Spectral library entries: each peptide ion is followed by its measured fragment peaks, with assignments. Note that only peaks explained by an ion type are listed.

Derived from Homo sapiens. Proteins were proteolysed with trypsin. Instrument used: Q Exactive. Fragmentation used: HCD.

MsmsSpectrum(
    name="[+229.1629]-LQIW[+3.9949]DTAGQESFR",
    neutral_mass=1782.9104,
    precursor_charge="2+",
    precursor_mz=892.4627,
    x=np.array([101.07,112.09,120.08,158.09,175.12,230.17,305.16,315.26,343.25,392.19,409.22,443.32,471.31,556.40,584.40,723.34,774.47,889.50,895.43,1010.46,1183.50,1200.53,1313.61,1424.65,1441.67]),
    relInt=np.array([38,26,82,63,265,999,51,172,324,49,132,62,409,85,153,49,80,167,464,54,195,125,106,54,64]),
    label=["immonium Q","immonium R-NH3","immonium F","y1-NH3","y1","cleaved tag","y2-NH3","a1","b1","y3-NH3","y3","a2","b2","a3","b3","y6","b4","b5","y8","y9","y10-NH3","y10","y11","y12-NH3","y12"]
)
Match probability: 90%

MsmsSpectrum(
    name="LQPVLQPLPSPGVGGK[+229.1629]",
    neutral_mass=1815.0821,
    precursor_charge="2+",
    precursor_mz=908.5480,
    x=np.array([225.12,230.17,242.11,242.15,254.15,310.21,321.19,339.17,339.20,376.28,410.28,420.26,433.30,438.24,438.27,490.32,551.36,589.39,646.41,743.46,759.44,830.49,927.55,1040.63,1137.69,1248.72]),
    relInt=np.array([83,492,39,467,40,360,32,30,83,178,59,73,76,52,280,391,53,116,66,999,76,137,895,95,308,51]),
    label=["b2-NH3","cleaved tag","int(SPG)","b2","int(PGV)","int(PVL)","b3-H2O","int(PSPG)","b3","y1","a4","b4-H2O","y2","int(PSPGV)","b4","y3","b5","y4","y5","y6","b7-NH3","y7","y8","y9","y10","y11-NH3"]
)
Match probability: 99%